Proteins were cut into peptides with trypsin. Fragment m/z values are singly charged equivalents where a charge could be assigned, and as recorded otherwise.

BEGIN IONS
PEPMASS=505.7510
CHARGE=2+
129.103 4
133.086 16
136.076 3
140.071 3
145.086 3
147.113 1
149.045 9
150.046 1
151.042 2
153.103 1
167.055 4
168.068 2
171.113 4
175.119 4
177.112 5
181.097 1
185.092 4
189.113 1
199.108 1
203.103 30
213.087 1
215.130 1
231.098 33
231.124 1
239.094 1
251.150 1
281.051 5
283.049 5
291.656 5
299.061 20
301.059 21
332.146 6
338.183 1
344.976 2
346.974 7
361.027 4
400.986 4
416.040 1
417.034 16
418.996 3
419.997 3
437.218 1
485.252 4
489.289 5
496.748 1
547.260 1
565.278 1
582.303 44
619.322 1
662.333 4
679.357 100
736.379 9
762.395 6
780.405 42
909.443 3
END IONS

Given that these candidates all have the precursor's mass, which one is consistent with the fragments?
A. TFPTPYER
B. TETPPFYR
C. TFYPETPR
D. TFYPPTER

Choose B, TETPPFYR. Matched b and y ions stand at 2 for A, 10 for B, 2 for C and 2 for D.

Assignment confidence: 0.99
Peaks accounted for: {"136.076": "imm Y", "171.113": "TP-CO internal", "175.119": "y1+", "181.097": "TP-H2O internal", "199.108": "TP internal", "203.103": "a2+", "213.087": "b2-H2O+", "231.098": "b2+", "291.656": "y4++", "332.146": "b3+", "338.183": "y2+", "485.252": "y3+", "496.748": "precursor-H2O++", "565.278": "y4-NH3+", "582.303": "y4+", "662.333": "y5-NH3+", "679.357": "y5+", "762.395": "y6-H2O+", "780.405": "y6+", "909.443": "y7+"}